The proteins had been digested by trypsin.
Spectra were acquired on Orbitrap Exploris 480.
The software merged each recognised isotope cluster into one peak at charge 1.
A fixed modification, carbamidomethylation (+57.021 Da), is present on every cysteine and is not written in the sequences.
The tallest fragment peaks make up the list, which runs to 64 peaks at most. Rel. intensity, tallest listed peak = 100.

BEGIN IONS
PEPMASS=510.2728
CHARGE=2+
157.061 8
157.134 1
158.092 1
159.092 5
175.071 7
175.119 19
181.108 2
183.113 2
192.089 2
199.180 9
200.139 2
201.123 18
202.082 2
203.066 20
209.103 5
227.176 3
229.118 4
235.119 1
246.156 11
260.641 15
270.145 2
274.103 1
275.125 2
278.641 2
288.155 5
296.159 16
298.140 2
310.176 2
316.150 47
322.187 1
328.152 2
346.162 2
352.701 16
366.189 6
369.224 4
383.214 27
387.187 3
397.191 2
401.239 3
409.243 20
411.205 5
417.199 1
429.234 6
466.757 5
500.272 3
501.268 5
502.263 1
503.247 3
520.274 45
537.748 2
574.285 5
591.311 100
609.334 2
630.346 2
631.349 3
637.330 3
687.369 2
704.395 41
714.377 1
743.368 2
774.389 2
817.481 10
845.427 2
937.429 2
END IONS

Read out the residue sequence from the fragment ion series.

The precursor at m/z 510.2728, charge 2+, has a neutral mass of 1018.531 Da.

y ions: C-terminus first, starting mass water plus a proton (19.018):
y1 175.119: +156.101 = R
y2 246.156: +71.037 = A
y3 383.214: +137.058 = H
y4 520.274: +137.060 = H
y5 591.311: +71.037 = A
y6 704.395: +113.084 = L/I
y7 817.481: +113.086 = L/I
Beyond the last y ion, up to the whole peptide (MH+): 202.06 = tentatively D + S, order unknown

b series read N-terminus first; origin at a proton (1.007):
b2 203.066: +202.059 = tentatively A + M, or D + S, order unknown
b3 316.150: +113.084 = L/I
b4 429.234: +113.084 = L/I
b5 500.272: +71.038 = A
b6 637.330: +137.058 = H
b7 774.389: +137.059 = H
b8 845.427: +71.038 = A
Step from the last b ion to MH+ less water: 156.10 = R

So far the sequence reads <202.059>LLAHHAR, with masses in place of the unread parts. Leu and Ile weigh the same, so both are written L.

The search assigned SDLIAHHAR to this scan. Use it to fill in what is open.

- SD: calculated 202.059, observed 202.059
The whole peptide comes to 1018.531 Da, against 1018.531 measured.

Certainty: very high, 99%
Peak identities: 158.092 (y1-NH3) | 175.071 (a2) | 175.119 (y1) | 181.108 (int. AH-CO) | 199.180 (int. LI-CO) | 201.123 (int. DL-CO) | 203.066 (b2) | 209.103 (int. AH) | 227.176 (int. LI) | 229.118 (int. DL) | 246.156 (y2) | 260.641 (y4^2) | 275.125 (int. HH) | 288.155 (a3) | 296.159 (y5^2) | 298.140 (b3-H2O) | 316.150 (b3) | 322.187 (int. IAH) | 346.162 (int. AHH) | 352.701 (y6^2) | 366.189 (y3-NH3) | 383.214 (y3) | 401.239 (a4) | 409.243 (y7^2) | 417.199 (int. AHHA) | 429.234 (b4) | 466.757 (y8^2) | 500.272 (b5) | 501.268 (precursor-H2O^2) | 502.263 (y4-H2O) | 503.247 (y4-NH3) | 520.274 (y4) | 574.285 (y5-NH3) | 591.311 (y5) | 609.334 (a6) | 637.330 (b6) | 687.369 (y6-NH3) | 704.395 (y6) | 774.389 (b7) | 817.481 (y7) | 845.427 (b8)